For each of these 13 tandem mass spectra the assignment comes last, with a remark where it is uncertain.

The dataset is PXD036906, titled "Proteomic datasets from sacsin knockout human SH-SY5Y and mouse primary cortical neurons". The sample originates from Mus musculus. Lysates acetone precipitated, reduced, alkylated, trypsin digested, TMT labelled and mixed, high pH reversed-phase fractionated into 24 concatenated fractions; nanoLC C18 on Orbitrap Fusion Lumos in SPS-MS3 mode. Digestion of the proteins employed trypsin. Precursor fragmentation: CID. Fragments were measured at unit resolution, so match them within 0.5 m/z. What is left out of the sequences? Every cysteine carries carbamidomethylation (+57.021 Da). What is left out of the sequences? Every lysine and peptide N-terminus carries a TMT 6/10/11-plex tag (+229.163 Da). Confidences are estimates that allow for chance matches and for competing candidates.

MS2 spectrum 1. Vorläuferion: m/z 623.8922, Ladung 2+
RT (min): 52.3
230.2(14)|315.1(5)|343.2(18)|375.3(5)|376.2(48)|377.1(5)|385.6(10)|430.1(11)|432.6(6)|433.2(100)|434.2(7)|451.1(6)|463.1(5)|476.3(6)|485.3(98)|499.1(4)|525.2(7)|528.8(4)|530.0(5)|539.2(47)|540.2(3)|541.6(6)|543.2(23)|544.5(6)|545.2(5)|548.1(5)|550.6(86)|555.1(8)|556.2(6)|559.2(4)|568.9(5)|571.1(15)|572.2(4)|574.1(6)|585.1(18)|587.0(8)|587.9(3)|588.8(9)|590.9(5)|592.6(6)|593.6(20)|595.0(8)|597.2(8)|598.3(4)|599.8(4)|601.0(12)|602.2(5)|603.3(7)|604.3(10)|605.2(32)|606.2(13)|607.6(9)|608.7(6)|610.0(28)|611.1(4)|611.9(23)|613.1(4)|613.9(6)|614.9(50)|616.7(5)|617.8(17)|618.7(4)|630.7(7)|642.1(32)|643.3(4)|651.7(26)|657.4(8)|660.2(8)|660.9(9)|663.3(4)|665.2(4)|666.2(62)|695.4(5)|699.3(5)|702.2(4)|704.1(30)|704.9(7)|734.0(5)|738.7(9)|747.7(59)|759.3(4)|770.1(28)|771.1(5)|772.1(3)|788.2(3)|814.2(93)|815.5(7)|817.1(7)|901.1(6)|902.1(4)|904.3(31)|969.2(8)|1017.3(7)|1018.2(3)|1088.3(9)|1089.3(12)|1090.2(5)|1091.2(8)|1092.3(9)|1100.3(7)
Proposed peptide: LSIVGDGK
Est. probability: 99%
Peak annotations: 315.1 (a1); 343.2 (b1); 376.2 (y1); 377.1 (y1 isotope); 430.1 (b2); 433.2 (y2); 434.2 (y2 isotope); 525.2 (b3-18); 543.2 (b3); 548.1 (y3); 605.2 (y4); 606.2 (y4 isotope); 614.9 (parent-18^2); 642.1 (b4); 643.3 (b4 isotope); 699.3 (b5); 704.1 (y5); 814.2 (b6); 904.3 (y7)

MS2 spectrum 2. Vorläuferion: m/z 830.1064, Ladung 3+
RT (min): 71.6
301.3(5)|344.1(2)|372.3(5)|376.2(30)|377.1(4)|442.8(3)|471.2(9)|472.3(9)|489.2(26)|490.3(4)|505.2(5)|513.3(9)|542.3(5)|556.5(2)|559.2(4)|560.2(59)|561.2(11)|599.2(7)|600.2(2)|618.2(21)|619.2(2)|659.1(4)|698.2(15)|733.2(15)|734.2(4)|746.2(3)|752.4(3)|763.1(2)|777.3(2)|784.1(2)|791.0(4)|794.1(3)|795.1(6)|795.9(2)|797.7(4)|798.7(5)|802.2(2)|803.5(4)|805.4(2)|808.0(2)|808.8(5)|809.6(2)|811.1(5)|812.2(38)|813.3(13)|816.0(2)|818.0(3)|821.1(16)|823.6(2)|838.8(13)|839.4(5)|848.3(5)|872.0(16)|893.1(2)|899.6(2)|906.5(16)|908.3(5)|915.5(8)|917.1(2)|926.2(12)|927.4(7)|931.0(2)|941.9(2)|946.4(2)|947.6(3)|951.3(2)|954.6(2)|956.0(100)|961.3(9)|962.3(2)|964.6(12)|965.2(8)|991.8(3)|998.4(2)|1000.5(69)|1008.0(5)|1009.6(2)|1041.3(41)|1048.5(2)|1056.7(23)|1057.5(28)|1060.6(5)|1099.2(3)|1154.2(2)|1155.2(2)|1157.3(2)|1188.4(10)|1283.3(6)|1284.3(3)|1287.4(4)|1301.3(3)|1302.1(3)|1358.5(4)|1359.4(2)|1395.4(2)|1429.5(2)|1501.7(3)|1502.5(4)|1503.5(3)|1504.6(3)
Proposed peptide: LEPENPPPYEEAM[Oxidation]SVALK
Est. probability: 99%
Peak annotations: 376.2 (y1); 377.1 (y1 isotope); 471.2 (y2-18); 472.3 (b2 or y2-17); 489.2 (y2); 490.3 (y2 isotope); 542.3 (y3-18); 560.2 (y3); 561.2 (y3 isotope); 698.2 (b4 or b10^2); 733.2 (y11-18^2 or y11-17^2); 812.2 (b5); 813.3 (b5 isotope); 838.8 (y13^2); 872.0 (b13^2); 906.5 (b14-18^2); 915.5 (b14^2); 956.0 (b15-18^2); 964.6 (y7); 965.2 (b15^2); 1000.5 (b16^2); 1056.7 (b17^2)

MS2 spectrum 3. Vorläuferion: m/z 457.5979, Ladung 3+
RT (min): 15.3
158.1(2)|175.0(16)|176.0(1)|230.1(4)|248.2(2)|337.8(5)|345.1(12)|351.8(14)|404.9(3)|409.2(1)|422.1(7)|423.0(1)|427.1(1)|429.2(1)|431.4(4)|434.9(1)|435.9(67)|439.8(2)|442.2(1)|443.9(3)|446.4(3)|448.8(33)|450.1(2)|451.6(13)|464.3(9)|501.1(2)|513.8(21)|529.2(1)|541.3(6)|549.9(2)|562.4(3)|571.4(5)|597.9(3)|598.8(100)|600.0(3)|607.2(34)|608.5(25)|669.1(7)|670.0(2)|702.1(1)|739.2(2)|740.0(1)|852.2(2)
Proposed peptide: DKPAGPGDR
Est. probability: 99%
Peak annotations: 175.0 (y1); 345.1 (b1); 351.8 (b2^2); 435.9 (b4^2); 451.6 (parent-18^3); 464.3 (b5^2); 513.8 (y8^2); 541.3 (b7^2); 598.8 (b8^2); 669.1 (y7); 670.0 (y7 isotope)

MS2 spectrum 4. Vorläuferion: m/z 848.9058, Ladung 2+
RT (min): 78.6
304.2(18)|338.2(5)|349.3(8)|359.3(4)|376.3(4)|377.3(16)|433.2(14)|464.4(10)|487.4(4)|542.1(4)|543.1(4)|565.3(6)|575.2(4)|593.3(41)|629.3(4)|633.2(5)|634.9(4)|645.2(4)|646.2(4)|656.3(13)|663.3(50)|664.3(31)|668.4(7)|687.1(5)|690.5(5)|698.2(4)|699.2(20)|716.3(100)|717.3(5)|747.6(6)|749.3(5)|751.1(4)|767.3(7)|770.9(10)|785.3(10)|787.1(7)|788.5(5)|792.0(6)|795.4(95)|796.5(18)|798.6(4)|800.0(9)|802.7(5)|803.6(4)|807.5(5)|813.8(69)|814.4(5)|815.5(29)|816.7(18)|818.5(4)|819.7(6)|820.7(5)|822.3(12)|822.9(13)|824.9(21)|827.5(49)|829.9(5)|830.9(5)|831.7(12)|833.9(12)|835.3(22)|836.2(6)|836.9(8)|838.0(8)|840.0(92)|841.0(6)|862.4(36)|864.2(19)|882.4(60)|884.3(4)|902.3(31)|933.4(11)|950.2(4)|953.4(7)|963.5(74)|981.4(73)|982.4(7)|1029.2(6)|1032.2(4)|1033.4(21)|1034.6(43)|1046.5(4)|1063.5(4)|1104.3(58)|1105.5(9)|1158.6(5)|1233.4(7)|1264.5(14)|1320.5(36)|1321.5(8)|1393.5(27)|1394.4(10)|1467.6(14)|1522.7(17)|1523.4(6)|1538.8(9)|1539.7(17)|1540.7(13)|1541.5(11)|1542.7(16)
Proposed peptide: FSEAMSVPGEEER
Est. probability: 99%
Peak annotations: 304.2 (y2); 349.3 (a1); 377.3 (b1); 433.2 (y3); 464.4 (b2); 565.3 (a3); 575.2 (b3-18); 593.3 (b3); 646.2 (b4-18); 698.2 (y6-18); 699.2 (y6-17); 716.3 (y6); 717.3 (y6 isotope); 767.3 (a5); 795.4 (b5); 796.5 (b5 isotope); 815.5 (y7); 816.7 (y7 isotope); 840.0 (parent-18^2); 882.4 (b6); 902.3 (y8); 953.4 (a7); 963.5 (b7-18); 981.4 (b7); 982.4 (b7 isotope); 1033.4 (y9); 1104.3 (y10); 1105.5 (y10 isotope); 1233.4 (y11); 1264.5 (b10); 1320.5 (y12); 1321.5 (y12 isotope); 1393.5 (b11); 1394.4 (b11 isotope); 1522.7 (b12)

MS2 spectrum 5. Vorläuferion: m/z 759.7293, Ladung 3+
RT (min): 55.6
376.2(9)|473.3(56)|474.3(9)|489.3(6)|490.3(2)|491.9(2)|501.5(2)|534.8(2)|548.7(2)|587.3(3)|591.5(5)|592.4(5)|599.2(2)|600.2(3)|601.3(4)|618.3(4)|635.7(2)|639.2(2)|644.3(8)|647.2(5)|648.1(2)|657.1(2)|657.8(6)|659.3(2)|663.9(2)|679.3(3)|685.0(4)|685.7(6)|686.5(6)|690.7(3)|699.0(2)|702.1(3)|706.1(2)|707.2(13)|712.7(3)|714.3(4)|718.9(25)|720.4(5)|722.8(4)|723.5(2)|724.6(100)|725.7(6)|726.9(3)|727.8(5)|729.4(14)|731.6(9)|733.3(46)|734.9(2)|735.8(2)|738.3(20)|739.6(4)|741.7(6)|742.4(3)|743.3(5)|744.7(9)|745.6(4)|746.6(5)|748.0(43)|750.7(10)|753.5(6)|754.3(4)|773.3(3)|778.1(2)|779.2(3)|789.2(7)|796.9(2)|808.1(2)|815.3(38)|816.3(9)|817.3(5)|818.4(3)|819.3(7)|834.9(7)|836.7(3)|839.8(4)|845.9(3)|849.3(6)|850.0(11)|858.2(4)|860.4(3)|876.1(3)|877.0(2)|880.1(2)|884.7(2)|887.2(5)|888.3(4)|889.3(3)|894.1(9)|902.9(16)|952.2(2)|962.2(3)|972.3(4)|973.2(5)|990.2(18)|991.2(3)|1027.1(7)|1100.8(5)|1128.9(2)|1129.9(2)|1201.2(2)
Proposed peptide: WGQTLPTTSSTDEGNPK
Est. probability: 98%
Peak annotations: 376.2 (y1); 473.3 (y2 or b2); 587.3 (y3); 644.3 (y4); 731.6 (y12^2); 773.3 (y5); 815.3 (b5); 816.3 (b5 isotope); 894.1 (b15-18^2 or y15-18^2); 902.9 (y15^2 or b15^2)

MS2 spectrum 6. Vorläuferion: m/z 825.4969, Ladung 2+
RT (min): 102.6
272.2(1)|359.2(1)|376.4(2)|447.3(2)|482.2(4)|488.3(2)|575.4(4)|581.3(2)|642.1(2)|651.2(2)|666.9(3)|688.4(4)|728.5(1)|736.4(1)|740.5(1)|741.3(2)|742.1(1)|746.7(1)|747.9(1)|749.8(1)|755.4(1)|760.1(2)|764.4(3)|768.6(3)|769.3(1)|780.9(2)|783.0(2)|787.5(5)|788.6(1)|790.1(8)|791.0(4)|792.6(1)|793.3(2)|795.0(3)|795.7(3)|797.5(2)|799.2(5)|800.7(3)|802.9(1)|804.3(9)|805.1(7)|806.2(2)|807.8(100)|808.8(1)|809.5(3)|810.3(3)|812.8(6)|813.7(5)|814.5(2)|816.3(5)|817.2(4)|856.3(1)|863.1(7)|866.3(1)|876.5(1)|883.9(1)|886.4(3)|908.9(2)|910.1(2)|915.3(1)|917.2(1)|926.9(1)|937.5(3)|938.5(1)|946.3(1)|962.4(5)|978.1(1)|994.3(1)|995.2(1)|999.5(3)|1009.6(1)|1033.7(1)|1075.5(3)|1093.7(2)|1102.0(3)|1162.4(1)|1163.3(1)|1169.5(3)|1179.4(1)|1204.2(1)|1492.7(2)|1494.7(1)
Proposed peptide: EEYLVVIQAK
Est. probability: 90%
Peak annotations: 447.3 (y2); 488.3 (b2); 575.4 (y3); 688.4 (y4); 764.4 (b4); 787.5 (y5); 788.6 (y5 isotope); 962.4 (b6); 999.5 (y7); 1075.5 (b7)

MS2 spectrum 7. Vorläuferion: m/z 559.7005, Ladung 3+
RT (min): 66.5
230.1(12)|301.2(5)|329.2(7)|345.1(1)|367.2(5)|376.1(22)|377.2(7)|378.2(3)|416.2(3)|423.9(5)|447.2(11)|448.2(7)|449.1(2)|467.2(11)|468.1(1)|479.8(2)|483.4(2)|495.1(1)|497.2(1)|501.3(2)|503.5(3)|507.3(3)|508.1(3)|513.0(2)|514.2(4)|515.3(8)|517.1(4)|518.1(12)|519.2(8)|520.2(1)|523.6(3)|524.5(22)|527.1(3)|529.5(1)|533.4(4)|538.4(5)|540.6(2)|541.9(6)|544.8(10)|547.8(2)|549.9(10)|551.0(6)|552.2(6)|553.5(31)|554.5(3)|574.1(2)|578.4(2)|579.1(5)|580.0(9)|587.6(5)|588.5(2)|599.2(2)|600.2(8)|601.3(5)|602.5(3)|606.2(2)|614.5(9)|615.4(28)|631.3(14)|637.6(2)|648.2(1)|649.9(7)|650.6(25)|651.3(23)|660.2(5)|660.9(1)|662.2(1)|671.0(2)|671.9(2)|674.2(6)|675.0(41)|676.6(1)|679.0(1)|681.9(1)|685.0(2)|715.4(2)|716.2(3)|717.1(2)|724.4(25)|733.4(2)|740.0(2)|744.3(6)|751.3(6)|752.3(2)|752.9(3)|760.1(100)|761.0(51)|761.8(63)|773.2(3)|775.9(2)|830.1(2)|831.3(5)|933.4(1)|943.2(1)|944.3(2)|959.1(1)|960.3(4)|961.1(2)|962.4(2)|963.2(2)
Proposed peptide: VSSAGLSLKK
Est. probability: 99%
Peak annotations: 301.2 (a1); 329.2 (b1); 376.1 (y1); 377.2 (y1 isotope); 467.2 (y4^2); 553.5 (parent-18^3); 574.1 (b4); 631.3 (b5 or y8^2); 675.0 (y9^2); 744.3 (b6); 831.3 (b7)

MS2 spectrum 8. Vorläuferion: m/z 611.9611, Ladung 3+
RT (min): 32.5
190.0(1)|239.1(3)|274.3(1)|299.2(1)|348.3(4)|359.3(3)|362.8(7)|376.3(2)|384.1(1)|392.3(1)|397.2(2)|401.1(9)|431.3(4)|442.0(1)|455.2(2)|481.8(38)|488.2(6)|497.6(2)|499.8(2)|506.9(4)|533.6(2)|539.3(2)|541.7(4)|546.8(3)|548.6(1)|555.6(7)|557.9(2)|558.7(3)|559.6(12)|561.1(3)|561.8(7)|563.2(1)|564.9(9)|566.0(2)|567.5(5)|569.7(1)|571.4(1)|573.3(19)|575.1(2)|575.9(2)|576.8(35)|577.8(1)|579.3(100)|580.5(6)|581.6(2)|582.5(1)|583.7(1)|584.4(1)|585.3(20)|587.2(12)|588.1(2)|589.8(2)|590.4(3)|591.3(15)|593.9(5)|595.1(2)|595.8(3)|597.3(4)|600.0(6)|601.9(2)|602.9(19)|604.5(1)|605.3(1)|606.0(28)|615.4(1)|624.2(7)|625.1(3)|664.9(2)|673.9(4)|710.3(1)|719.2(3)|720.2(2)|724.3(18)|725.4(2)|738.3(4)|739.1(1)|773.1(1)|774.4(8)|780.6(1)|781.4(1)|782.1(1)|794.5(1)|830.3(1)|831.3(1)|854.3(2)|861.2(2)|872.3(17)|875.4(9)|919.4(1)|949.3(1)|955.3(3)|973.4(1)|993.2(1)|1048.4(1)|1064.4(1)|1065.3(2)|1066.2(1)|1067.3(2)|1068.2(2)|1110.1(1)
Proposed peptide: S[Phospho]TSATDTHHVELAR
Est. probability: 55%
Alternatives: STS[Phospho]ATDTHHVELAR (30%); ST[Phospho]SATDTHHVELAR (10%)
Peak annotations for the leading candidate: 359.3 (y3); 362.8 (y6^2); 431.3 (y7^2); 481.8 (y8^2); 488.2 (y4); 506.9 (b8-98^2); 539.3 (y9^2); 555.6 (b8^2); 579.3 (parent-98^3); 585.3 (b3); 587.2 (y5); 588.1 (y5 isotope); 589.8 (y10^2); 606.0 (parent-18^3); 624.2 (b9^2); 673.9 (b10^2); 719.2 (y13^2); 724.3 (y6); 725.4 (y6 isotope); 738.3 (b11^2); 774.4 (b6-98); 872.3 (b6); 875.4 (b7-98); 955.3 (b7-18)

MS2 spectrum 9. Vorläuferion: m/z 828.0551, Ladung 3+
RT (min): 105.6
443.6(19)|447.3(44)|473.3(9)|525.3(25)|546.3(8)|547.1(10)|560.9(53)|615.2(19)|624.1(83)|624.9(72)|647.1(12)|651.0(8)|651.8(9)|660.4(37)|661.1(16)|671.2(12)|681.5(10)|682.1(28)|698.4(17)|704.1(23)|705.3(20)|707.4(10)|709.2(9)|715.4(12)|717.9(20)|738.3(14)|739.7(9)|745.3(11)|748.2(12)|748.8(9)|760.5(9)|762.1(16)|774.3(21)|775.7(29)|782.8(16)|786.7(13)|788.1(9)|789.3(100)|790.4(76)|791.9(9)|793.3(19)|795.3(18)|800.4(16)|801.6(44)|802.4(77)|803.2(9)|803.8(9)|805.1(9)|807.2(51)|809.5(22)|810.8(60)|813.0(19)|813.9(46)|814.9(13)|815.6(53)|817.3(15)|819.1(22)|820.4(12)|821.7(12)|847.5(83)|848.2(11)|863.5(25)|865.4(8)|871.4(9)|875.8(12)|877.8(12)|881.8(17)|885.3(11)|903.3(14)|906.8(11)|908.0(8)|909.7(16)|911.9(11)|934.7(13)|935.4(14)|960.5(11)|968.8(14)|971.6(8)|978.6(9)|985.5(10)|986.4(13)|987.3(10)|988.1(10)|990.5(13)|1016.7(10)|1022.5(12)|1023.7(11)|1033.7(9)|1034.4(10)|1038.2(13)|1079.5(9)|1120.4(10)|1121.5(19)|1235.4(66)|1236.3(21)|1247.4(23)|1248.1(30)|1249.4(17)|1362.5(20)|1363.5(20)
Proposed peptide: DTTLEPYADPYYDYEIER
Est. probability: 90%
Peak annotations: 546.3 (y4); 547.1 (b3); 624.1 (y9^2); 660.4 (b4); 709.2 (y5); 748.2 (b11^2); 789.3 (b5); 847.5 (y13^2); 911.9 (y14^2); 968.8 (b14^2 or y15^2); 1120.4 (b8); 1235.4 (b9); 1236.3 (b9 isotope); 1247.4 (y9); 1362.5 (y10); 1363.5 (y10 isotope)

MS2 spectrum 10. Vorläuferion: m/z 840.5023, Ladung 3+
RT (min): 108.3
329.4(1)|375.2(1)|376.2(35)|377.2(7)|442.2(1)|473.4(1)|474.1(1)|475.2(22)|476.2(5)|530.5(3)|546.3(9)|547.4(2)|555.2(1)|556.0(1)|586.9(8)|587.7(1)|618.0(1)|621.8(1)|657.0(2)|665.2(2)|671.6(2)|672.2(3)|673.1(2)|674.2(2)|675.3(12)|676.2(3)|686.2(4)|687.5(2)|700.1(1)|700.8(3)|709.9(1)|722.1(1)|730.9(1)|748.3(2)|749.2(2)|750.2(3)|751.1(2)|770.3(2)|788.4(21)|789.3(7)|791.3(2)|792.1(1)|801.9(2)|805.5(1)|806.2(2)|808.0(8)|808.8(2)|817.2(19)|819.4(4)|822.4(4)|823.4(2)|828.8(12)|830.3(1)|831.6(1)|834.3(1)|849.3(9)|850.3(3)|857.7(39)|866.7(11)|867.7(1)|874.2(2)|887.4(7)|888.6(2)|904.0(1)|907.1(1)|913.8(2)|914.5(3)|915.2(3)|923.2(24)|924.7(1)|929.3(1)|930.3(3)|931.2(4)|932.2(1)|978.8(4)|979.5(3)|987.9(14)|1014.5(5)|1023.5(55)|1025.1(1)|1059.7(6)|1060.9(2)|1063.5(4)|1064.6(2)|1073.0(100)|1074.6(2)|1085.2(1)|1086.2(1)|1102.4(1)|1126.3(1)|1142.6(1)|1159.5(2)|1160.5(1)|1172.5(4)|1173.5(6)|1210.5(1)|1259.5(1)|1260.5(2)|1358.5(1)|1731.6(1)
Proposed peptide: VLLMYPILSTGNTVIEAVK
Est. probability: 99%
Peak annotations: 376.2 (y1); 377.2 (y1 isotope); 475.2 (y2); 476.2 (y2 isotope); 546.3 (y3); 547.4 (y3 isotope); 674.2 (y11^2); 675.3 (y4); 676.2 (y4 isotope); 686.2 (b4); 788.4 (y5); 789.3 (y5 isotope); 808.0 (b13-18^2); 817.2 (b13^2); 849.3 (b5); 850.3 (b5 isotope); 857.7 (b14-18^2); 866.7 (b14^2); 887.4 (y6); 888.6 (y6 isotope); 923.2 (b15^2); 987.9 (b16^2); 1023.5 (b17^2); 1059.7 (b7); 1060.9 (b7 isotope); 1063.5 (b18-18^2); 1073.0 (b18^2); 1159.5 (y9); 1160.5 (y9 isotope); 1172.5 (b8)

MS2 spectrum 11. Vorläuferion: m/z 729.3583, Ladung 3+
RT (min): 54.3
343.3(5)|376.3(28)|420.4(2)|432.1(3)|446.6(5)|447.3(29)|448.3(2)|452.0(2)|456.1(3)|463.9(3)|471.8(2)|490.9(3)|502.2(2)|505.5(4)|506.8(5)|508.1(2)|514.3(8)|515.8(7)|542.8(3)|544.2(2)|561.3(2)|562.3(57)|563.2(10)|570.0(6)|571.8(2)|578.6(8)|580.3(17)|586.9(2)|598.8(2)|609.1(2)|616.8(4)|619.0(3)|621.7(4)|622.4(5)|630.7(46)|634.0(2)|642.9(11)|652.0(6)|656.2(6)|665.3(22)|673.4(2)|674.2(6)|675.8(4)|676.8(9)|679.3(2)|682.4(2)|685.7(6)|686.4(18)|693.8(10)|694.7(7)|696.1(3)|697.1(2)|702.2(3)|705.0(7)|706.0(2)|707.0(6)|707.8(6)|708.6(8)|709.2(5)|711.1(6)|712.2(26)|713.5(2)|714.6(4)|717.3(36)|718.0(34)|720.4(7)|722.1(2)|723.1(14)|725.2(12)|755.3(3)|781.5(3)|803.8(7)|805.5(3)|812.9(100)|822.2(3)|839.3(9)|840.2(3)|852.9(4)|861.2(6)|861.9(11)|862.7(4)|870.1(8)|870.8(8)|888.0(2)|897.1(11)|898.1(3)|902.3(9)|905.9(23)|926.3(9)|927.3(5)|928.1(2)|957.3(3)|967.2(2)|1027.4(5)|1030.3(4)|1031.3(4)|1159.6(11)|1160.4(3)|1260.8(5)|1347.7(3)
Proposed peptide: ISDNNEQETSNYDAK
Est. probability: 99%
Peak annotations: 376.3 (y1); 447.3 (y2); 448.3 (y2 isotope); 514.3 (y7^2); 562.3 (y3); 563.2 (y3 isotope); 578.6 (y8^2); 580.3 (b8^2); 630.7 (b9^2); 642.9 (y9^2); 665.3 (b10-18^2); 725.2 (y4); 812.9 (b12^2); 839.3 (y5); 840.2 (y5 isotope); 897.1 (b14-18^2); 902.3 (b6); 905.9 (b14^2); 926.3 (y6); 927.3 (y6 isotope); 1027.4 (y7); 1030.3 (b7); 1159.6 (b8); 1160.4 (b8 isotope)

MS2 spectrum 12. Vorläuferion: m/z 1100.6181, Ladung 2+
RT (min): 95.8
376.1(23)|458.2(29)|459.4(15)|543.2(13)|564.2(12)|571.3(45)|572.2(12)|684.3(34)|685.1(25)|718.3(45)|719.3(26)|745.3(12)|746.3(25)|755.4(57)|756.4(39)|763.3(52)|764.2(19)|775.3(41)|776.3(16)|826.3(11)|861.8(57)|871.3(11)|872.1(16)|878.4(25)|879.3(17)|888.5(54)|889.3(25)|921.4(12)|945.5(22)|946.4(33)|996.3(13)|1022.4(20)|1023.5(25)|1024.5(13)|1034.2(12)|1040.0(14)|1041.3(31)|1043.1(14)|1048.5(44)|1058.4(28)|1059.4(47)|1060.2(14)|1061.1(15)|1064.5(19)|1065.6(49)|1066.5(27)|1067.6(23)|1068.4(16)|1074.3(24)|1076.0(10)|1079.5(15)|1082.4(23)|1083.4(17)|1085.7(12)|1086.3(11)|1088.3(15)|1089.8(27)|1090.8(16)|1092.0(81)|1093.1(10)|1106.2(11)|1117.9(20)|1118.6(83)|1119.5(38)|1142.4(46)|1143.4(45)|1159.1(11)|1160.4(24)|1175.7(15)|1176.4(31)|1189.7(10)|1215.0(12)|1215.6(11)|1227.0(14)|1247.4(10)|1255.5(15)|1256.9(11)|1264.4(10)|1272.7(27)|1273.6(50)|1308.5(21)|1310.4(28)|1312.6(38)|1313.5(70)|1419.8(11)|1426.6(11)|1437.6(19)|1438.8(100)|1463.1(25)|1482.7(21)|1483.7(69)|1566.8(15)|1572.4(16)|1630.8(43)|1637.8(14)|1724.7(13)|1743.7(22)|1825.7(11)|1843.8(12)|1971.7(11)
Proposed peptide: VELFGLGITYDQASTK
Est. probability: 99%
Peak annotations: 376.1 (y1); 458.2 (b2); 543.2 (a3); 564.2 (y3); 571.3 (b3); 572.2 (b3 isotope); 718.3 (b4); 719.3 (b4 isotope); 745.3 (y5-18); 746.3 (y5-17); 763.3 (y5); 764.2 (y5 isotope); 775.3 (b5); 776.3 (b5 isotope); 872.1 (y14^2); 878.4 (y6); 879.3 (y6 isotope); 888.5 (b6); 889.3 (b6 isotope); 945.5 (b7); 1041.3 (y7); 1058.4 (b8); 1092.0 (parent-18^2); 1142.4 (y8); 1255.5 (y9); 1312.6 (y10); 1437.6 (b11); 1482.7 (y12)

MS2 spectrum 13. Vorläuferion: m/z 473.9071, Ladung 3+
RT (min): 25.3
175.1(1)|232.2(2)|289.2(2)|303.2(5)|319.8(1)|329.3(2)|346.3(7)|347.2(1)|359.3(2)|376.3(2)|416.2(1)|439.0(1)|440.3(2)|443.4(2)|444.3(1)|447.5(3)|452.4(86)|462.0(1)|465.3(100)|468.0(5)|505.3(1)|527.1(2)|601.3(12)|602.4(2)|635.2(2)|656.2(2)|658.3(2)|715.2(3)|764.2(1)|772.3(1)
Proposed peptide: ELYEESHQR
Est. probability: 99%
Peak annotations: 303.2 (y2); 447.5 (b5^2); 468.0 (parent-18^3); 635.2 (b3)